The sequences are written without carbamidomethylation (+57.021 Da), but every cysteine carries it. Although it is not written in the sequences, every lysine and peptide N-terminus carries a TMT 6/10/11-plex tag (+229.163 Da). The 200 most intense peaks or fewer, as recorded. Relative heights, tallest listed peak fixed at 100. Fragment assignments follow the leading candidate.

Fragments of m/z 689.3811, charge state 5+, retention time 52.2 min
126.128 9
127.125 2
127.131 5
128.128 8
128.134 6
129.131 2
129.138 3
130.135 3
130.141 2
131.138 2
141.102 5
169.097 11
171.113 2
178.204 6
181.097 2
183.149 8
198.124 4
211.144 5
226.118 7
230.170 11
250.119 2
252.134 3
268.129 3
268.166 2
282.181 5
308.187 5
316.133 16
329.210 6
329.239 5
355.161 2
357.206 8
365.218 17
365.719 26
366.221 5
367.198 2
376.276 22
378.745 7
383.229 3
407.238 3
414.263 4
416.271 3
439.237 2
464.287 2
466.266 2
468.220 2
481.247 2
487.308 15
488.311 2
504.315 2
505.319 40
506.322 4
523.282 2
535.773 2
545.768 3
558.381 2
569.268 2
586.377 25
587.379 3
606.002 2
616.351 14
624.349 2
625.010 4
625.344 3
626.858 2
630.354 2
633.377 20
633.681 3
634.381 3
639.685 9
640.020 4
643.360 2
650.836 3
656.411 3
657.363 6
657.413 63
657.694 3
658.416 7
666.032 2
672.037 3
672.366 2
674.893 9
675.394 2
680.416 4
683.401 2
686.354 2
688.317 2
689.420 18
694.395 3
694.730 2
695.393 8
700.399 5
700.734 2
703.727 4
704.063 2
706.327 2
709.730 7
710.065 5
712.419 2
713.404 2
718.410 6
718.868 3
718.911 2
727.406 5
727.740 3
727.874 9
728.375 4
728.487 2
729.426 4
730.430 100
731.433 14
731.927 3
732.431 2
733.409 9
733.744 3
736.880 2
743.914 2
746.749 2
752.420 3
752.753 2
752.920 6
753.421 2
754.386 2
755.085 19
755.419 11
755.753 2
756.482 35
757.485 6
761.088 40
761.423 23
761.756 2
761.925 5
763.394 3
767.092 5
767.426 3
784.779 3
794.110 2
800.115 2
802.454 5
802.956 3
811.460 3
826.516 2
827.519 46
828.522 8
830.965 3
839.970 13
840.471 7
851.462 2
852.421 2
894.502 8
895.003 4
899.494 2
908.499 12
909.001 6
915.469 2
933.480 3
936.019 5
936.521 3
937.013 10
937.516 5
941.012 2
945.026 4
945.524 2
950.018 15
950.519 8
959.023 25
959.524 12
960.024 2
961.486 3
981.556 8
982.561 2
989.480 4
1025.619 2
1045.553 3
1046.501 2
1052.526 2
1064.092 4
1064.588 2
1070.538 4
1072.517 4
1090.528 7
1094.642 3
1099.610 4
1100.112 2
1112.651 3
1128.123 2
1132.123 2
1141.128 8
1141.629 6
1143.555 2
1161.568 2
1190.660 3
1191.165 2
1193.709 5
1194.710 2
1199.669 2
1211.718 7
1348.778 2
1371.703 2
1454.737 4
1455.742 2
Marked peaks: tag reporter at 126.13, tag reporter at 127.13, tag reporter at 127.13, tag reporter at 128.13, tag reporter at 128.13, tag reporter at 129.13, tag reporter at 129.14, tag reporter at 130.14, tag reporter at 130.14, tag reporter at 131.14, internal AP-28 at 141.10, internal AP at 169.10, internal AV at 171.11, internal PI-28 at 183.15, internal PQ-28 at 198.12, internal PI at 211.14, internal PQ at 226.12, intact tag at 230.17, internal VAP at 268.17, internal PIA at 282.18, y3-18^2+ at 308.19, internal PAM(+15.99) at 316.13, b1 at 329.24, internal PQE at 355.16, y4-17^2+ at 357.21, y4^2+ at 365.72, y4^2+ isotope at 366.22, y1 at 376.28, internal TPIA at 383.23, y5-64^2+ at 407.24, b2 at 416.27, y5^2+ at 439.24, b3 at 487.31, b3 isotope at 488.31, y2 at 505.32, y2 isotope at 506.32, y7^2+ at 523.28, a4 at 558.38, b4 at 586.38, b4 isotope at 587.38, b17^3+ at 606.00, y3-17 at 616.35, y3 at 633.38, y3 isotope at 634.38, b18^3+ at 639.69, b18^3+ isotope at 640.02, b5 at 657.41, b5 isotope at 658.42, b19^3+ at 672.04, b19^3+ isotope at 672.37, b12^2+ at 674.89, b12^2+ isotope at 675.39, b20^3+ at 709.73, b20^3+ isotope at 710.07, y4-18 at 712.42, y4-17 at 713.40, b13^2+ at 718.41, b13^2+ isotope at 718.91, a6 at 728.49, y4 at 730.43, y4 isotope at 731.43, y4 2nd isotope at 732.43, b21^3+ at 733.41, b21^3+ isotope at 733.74, b14-18^2+ at 752.92, b14-18^2+ isotope at 753.42, b6 at 756.48, b6 isotope at 757.49, b22^3+ at 767.09, b22^3+ isotope at 767.43, b23^3+ at 800.12, b15-18^2+ at 802.45, b15-18^2+ isotope at 802.96, b15^2+ at 811.46, b7 at 827.52, b7 isotope at 828.52, b16-18^2+ at 830.97, b16^2+ at 839.97, b16^2+ isotope at 840.47, b17-18^2+ at 899.49, b17^2+ at 908.50, b17^2+ isotope at 909.00, b18-18^2+ at 950.02, b18-18^2+ isotope at 950.52, b18^2+ at 959.02, b18^2+ isotope at 959.52, b18^2+ 2nd isotope at 960.02, y7-64 at 981.56, y7-64 isotope at 982.56, b9 at 1025.62, y7 at 1045.55, b20^2+ at 1064.09, b20^2+ isotope at 1064.59, b10-18 at 1094.64, b21^2+ at 1099.61, b21^2+ isotope at 1100.11, b10 at 1112.65, b22-18^2+ at 1141.13, b22-18^2+ isotope at 1141.63, b23-18^2+ at 1190.66, b23-18^2+ isotope at 1191.17, b11-18 at 1193.71, b11-18 isotope at 1194.71, b23^2+ at 1199.67, b11 at 1211.72, b12 at 1348.78
Likeliest peptide: VSAVAVAPTSVHSSVGHTPIATVPAM(+15.99)PQEK
Confidence: 99%
Modified residues: oxidation on M26; Molecular formula: C146[13C]8H254N38[15N]2O46S; Calculated monoisotopic mass: 3441.8696 Da; Intensity explained: 69%; Cleavages seen: 26 of 29; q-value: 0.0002; Taxon: Mus musculus; Neutral mass: 3441.869 Da

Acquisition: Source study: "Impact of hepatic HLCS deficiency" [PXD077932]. Sample organism: Mus musculus. Sample conditions: run type: fraction series; material: liver; genotype: Hlcs floxed; time: 24 h fasted; tmt mix: eGFP-injected control and iCre-injected Hlcs liver knockout; fraction: 6. Peptides were produced with trypsin as the protease. Tandem mass spectra were obtained on Orbitrap Fusion Lumos by means of HCD fragmentation.